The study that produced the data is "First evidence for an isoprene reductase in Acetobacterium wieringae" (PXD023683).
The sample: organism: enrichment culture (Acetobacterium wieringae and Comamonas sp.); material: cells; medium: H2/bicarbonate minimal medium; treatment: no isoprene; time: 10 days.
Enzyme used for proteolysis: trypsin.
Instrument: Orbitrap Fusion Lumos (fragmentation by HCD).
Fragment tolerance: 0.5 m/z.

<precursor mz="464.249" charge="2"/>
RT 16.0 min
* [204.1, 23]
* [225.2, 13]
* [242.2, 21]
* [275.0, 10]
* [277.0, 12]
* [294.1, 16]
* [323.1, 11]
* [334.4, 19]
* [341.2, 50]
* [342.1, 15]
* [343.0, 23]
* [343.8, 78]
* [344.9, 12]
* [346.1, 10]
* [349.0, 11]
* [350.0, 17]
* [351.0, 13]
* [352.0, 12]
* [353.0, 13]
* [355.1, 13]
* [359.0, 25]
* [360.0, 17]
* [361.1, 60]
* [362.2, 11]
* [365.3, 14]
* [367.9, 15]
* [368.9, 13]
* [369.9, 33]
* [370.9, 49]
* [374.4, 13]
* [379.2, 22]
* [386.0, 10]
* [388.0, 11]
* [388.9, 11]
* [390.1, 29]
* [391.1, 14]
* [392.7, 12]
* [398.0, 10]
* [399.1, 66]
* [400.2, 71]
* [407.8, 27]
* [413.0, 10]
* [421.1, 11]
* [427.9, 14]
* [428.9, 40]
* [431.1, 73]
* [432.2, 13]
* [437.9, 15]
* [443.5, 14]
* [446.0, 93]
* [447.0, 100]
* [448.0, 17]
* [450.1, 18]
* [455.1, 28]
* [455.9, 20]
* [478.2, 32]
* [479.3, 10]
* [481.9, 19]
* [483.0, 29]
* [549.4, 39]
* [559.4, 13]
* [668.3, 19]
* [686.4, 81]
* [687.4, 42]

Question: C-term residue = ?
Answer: Lysine (K).

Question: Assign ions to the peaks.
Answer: 204.1 is y2 +GK; 341.2 is y3 +H; 478.2 is y4 +H; 549.4 is y5 +A; 686.4 is y6 +H; 343.8 is y6++; 242.2 is b2 +LQ; 379.2 is b3 +H; 225.2 is b2-NH3; 455.1 is prec-H2O++; 479.3 is y4 13C; 687.4 is y6 13C

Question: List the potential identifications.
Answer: LQHAHHGK
Assignment confidence: 0.99

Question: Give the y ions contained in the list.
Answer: y2, y3, y4, y5 and y6.

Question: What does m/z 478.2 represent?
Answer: Assignment for m/z 478.2: y4, i.e. the last 4 residues (HHGK), charge 1+.

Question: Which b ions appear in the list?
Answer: b2 and b3.

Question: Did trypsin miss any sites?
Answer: No site was missed.